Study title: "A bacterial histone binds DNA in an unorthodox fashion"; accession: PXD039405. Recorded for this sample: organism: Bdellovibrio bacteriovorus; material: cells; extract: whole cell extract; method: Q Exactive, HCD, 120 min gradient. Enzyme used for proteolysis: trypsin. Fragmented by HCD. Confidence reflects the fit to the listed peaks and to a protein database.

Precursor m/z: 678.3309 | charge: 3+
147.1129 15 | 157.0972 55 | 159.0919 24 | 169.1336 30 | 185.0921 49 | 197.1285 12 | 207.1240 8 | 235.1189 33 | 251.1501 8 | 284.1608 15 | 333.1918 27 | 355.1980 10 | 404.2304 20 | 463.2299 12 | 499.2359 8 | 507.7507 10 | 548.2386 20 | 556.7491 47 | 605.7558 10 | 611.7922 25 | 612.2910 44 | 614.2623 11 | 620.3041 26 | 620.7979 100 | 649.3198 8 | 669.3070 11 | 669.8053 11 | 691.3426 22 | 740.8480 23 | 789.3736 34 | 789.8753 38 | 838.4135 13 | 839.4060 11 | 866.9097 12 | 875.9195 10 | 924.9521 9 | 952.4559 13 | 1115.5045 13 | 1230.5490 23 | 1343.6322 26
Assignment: SPVATPHLDYNFASEAWK, probability 99%
Calculated mass: 2031.9690 Da
Precursor mass error: +0.9 ppm
Bond coverage: 15 of 17
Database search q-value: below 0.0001
Source protein: Uncharacterized protein (B9G79_07445, A0A1Z3N7K0)
Species: Bdellovibrio bacteriovorus
Neutral mass: 2031.971 Da
Order not fixed by the main ion series: D9-Y10, S14-E15
Identified fragments: y1 = 147.1129, y2 = 333.1918, y3 = 404.2304, y5 = 620.3041, y6 = 691.3426, y7 = 838.4135, y8 = 952.4559, y10 = 1230.5490, y11 = 1343.6322, y12++ = 740.8480, y13++ = 789.3736, y16++ = 924.9521, y17+++ = 649.3198, b2 = 185.0921, b3 = 284.1608, b4 = 355.1980, y15-NH3++ = 866.9097, a2 = 157.0972, internal PV-CO = 169.1336, internal PV = 197.1285, internal PH-CO = 207.1240, internal PH = 235.1189, internal HL = 251.1501, internal PHLD = 463.2299, W immonium = 159.0919, y13++ iso1 = 789.8753